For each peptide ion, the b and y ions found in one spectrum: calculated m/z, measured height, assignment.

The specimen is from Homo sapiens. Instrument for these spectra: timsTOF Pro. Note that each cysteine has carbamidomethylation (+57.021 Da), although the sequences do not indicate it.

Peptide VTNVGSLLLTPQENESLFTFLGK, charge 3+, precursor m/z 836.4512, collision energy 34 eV
317.22 923 y3
414.23 69 b4
671.37 506 b7
712.40 173 y6
755.38 825 y13²⁺
784.46 465 b8
805.91 999 y14²⁺
825.49 444 y7
897.54 611 b9
912.52 361 y8
918.99 222 y16²⁺
998.59 173 b10
1041.56 69 y9
1155.60 333 y10
1284.65 597 y11
1352.74 208 b13
1412.71 416 y12
1509.76 146 y13

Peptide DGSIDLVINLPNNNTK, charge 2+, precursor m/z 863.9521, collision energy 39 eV
248.16 109 y2
260.09 138 b3
362.20 213 y3
373.17 82 b4
476.25 151 y4
488.20 545 b5
590.29 166 y5
601.28 509 b6
687.34 990 y6
700.35 644 b7
800.43 638 y7
813.44 166 b8
914.47 854 y8
927.48 138 b9
1027.55 999 y9
1040.56 138 b10
1126.62 332 y10
1239.71 93 y11
1251.66 48 b12
1354.73 52 y12

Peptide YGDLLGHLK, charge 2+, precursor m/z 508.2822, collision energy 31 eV
221.09 616 b2
336.12 374 b3
397.26 400 y3
454.28 599 y4
567.36 999 y5
619.31 269 b6
680.45 141 y6
756.37 255 b7
795.47 158 y7
852.49 695 y8

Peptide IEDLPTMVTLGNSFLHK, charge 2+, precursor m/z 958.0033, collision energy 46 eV
243.13 295 b2
358.16 999 b3
397.26 466 y3
471.24 419 b4
631.36 662 y5
669.35 342 b6
745.40 409 y6
800.39 52 b7
802.42 487 y7
899.45 207 b8
915.50 321 y8
1016.55 575 y9
1115.62 290 y10
1246.66 492 y11
1347.71 280 y12
1444.76 233 y13

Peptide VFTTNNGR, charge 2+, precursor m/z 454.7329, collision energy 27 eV
232.14 999 y2
460.23 742 y4
561.27 530 y5
662.32 831 y6
809.39 973 y7

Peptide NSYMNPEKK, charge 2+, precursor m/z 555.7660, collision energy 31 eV
365.15 989 b3
501.30 669 y4
615.35 776 y5
707.28 999 b6
746.39 951 y6
909.45 951 y7
996.48 737 y8

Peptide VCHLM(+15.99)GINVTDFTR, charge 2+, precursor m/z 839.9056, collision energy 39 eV
397.17 358 b3
423.24 490 y3
510.25 999 b4
538.26 352 y4
639.31 729 y5
657.28 572 b5
738.38 402 y6
827.39 478 b7
852.42 402 y7
1022.53 465 y9
1169.56 138 y10
1256.58 390 b11
1282.65 239 y11

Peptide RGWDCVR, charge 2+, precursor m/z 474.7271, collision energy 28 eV
274.19 636 y2
434.22 291 y3
515.24 999 b4
549.24 478 y4
675.27 472 b5
735.32 551 y5
792.35 236 y6

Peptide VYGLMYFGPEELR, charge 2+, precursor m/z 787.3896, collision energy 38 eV
320.16 476 b3
643.34 951 y5
700.36 847 y6
847.43 790 y7
931.44 999 b8
1010.49 780 y8
1141.53 809 y9
1254.62 761 y10
1286.58 856 b11
1311.64 552 y11

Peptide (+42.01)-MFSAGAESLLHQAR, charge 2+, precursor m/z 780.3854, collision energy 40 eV
321.13 941 b2
374.21 892 y3
536.22 248 b5
607.25 999 b6
624.36 438 y5
824.47 520 y7
1081.57 380 y10
1152.61 710 y11
1239.64 644 y12

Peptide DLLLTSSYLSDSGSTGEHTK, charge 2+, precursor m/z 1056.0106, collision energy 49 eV
229.12 999 b2
342.20 807 b3
385.22 676 y3
455.29 745 b4
556.33 469 b5
571.28 484 y5
643.37 407 b6
672.33 845 y6
759.36 377 y7
816.38 346 y8
903.42 453 y9
1006.55 100 b9
1018.44 423 y10
1105.48 768 y11
1218.56 968 y12
1295.64 223 b12
1555.69 85 y15
1656.73 277 y16

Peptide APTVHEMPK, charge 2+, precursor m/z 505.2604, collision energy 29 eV
504.25 999 y4
506.27 278 b5
641.31 864 y5
766.36 103 b7
841.42 217 y7
938.48 146 y8